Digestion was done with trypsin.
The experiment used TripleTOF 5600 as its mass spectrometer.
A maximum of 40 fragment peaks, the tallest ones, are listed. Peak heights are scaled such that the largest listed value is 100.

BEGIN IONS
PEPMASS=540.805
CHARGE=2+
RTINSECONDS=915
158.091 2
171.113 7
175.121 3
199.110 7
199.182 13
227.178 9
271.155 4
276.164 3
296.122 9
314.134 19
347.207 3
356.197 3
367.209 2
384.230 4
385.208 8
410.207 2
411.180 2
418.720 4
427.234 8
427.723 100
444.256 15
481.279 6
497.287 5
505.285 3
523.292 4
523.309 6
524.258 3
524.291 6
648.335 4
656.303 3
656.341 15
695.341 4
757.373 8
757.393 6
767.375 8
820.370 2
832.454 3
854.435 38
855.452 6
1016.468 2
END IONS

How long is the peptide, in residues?
Number of residues: 10.

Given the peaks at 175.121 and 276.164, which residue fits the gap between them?
Here the gap is 101.043, a match for threonine (T) with its residue mass of 101.048.

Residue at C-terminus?
Arginine [R].

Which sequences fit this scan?
1. LLPTDPPATR (99%)

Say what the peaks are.
158.09 is y1-NH3 | 171.11 is internal PT-CO | 175.12 is y1 | 199.11 is internal PT | 199.18 is a2 | 227.18 is b2 | 271.16 is y5++ | 276.16 is y2 | 296.12 is internal PTD-H2O | 314.13 is internal PTD | 347.21 is y3 | 418.72 is y8-H2O++ | 427.23 is y4-NH3 | 427.72 is y8++ | 444.26 is y4 | 523.29 is y5-H2O | 524.29 is y5-NH3 | 656.34 is y6 | 757.39 is y7 | 854.44 is y8 | 855.45 is y8 iso1

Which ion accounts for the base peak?
Identity of m/z 427.723: y8++ - the last 8 residues (PTDPPATR), charge 2+.

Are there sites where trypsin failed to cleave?
Zero missed sites.

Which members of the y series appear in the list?
y1, y2, y3, y4, y5, y6, y7 and y8.

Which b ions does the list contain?
b2.